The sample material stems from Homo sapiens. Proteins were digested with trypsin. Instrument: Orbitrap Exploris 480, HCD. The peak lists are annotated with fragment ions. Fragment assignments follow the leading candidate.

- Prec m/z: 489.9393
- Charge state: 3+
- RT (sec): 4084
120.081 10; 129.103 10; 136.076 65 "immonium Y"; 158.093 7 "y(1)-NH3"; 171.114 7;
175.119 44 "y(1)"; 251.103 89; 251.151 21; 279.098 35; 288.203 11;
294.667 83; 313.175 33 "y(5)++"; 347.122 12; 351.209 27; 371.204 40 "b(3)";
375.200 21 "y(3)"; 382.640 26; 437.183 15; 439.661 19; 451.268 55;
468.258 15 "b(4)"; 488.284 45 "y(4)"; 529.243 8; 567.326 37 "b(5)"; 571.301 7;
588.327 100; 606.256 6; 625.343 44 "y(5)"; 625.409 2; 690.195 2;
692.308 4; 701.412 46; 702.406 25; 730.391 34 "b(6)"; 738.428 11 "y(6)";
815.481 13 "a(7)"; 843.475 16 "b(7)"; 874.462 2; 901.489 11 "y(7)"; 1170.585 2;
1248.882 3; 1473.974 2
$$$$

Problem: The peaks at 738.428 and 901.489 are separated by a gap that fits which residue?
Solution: Gap of 163.061 observed, consistent with residue mass 163.063 for tyrosine (Y).

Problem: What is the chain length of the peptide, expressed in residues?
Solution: 12 residues.

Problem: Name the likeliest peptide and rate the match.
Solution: RVDPVYIHLAER - very strong, 99%

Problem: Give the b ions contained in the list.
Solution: b3, b4, b5, b6 and b7.